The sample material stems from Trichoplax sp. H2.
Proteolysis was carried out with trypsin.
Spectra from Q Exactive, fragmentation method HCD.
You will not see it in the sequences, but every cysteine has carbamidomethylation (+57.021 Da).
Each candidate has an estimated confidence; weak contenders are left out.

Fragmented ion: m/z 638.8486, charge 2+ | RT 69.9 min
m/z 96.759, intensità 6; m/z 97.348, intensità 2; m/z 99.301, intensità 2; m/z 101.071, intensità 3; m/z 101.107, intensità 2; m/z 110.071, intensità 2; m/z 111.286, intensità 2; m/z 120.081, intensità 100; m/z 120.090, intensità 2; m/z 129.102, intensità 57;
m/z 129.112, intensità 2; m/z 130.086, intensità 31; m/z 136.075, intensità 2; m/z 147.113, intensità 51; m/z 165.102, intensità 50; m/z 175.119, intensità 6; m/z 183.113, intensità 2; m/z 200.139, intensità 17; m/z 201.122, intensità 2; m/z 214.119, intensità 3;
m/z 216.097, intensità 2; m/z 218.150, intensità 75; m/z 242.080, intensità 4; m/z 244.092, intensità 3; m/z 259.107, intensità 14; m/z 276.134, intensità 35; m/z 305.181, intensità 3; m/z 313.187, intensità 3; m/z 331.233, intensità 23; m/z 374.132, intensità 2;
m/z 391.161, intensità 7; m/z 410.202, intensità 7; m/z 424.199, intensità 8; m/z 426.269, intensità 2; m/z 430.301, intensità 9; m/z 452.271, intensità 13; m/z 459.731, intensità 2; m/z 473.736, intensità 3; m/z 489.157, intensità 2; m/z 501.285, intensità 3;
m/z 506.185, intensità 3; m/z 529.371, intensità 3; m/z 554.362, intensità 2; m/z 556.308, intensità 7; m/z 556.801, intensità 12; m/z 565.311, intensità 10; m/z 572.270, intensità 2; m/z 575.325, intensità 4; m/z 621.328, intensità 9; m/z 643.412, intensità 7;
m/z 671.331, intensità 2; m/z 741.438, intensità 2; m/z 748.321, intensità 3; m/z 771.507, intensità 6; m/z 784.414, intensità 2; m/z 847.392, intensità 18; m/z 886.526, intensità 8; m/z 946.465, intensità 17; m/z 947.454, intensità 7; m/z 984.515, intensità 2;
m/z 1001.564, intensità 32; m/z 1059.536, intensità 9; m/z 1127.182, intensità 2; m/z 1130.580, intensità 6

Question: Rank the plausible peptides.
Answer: FQDDKNVVIAK
ID confidence: secure

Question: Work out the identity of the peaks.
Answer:
* 101.071 = immonium Q
* 101.107 = immonium K
* 120.081 = immonium F
* 129.102 = y1-H2O
* 130.086 = y1-NH3
* 147.113 = y1
* 200.139 = y2-H2O
* 201.122 = y2-NH3
* 214.119 = int. NV
* 216.097 = int. QD-CO
* 218.150 = y2
* 244.092 = int. QD
* 259.107 = b2-NH3
* 276.134 = b2
* 313.187 = int. NVV
* 331.233 = y3
* 374.132 = b3-NH3
* 391.161 = b3
* 424.199 = b7^2
* 426.269 = int. NVVI
* 430.301 = y4
* 473.736 = b8^2
* 489.157 = b4-NH3
* 501.285 = y9^2
* 506.185 = b4
* 529.371 = y5
* 556.308 = y10-H2O^2
* 565.311 = y10^2
* 643.412 = y6
* 748.321 = b6
* 771.507 = y7
* 847.392 = b7
* 886.526 = y8
* 946.465 = b8
* 1001.564 = y9
* 1059.536 = b9
* 1130.580 = b10

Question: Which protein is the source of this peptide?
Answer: Protein disulfide-isomerase (TRIADDRAFT_52862, B3RMN2, Trichoplax adhaerens), residues 396 to 406.

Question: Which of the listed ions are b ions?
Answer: b2, b3, b4, b6, b7, b8, b9 and b10.